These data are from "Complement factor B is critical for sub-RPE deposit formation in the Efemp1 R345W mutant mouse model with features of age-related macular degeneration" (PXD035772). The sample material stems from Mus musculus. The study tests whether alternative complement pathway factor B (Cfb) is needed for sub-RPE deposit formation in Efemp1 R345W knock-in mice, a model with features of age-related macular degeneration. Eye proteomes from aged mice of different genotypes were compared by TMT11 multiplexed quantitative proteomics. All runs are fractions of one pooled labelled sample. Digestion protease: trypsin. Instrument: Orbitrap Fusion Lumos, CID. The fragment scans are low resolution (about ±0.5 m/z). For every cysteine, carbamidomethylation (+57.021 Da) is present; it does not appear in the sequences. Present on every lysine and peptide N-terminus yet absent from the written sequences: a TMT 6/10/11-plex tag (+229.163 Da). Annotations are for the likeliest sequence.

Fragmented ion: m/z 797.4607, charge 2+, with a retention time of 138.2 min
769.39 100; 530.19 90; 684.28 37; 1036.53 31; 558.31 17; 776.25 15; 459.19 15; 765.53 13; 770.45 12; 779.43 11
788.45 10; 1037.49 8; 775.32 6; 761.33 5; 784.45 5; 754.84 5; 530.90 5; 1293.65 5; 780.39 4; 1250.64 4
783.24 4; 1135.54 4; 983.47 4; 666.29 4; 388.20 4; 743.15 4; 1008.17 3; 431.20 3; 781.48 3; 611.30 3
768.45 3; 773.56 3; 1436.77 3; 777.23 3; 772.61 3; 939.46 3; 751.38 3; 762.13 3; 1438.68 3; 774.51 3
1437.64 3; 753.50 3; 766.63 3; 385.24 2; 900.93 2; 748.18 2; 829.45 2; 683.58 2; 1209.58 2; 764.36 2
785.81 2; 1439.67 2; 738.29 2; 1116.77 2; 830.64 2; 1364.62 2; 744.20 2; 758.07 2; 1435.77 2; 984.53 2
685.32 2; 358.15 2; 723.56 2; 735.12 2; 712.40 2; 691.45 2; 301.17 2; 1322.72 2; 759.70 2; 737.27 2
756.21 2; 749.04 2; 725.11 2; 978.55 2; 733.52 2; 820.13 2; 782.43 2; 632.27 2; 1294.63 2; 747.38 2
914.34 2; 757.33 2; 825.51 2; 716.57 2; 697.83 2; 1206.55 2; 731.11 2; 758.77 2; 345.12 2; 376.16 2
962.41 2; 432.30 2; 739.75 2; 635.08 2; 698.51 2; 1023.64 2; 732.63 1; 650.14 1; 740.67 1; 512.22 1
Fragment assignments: 385.24 y3 +LPR, 611.30 y5 +PE, 769.39 y7 +GT, 939.46 y9 +GL, 1036.53 y10 +P, 1135.54 y11 +V, 1293.65 y13 +SA, 388.20 b2 +AS, 459.19 b3 +A, 558.31 b4 +V, 983.47 b9, 1209.58 b11 +PE, 751.38 y7-H2O, 431.20 a3, 684.28 a6, 788.45 parent-H2O^2+, 770.45 y7 isotope, 984.53 b9 isotope, 1037.49 y10 isotope, 1294.63 y13 isotope
Peptide call: ASAVPGLGTPELPR
Confidence: 99%
Next best: nothing close
Mods: only the fixed ones | Calculated monoisotopic mass: 1592.9089 Da | Share of listed intensity explained: 46% | Bonds covered: 8 of 13 | Residues whose order the peaks leave open: G6-L7, G8-T9, P10-E11, L12-R14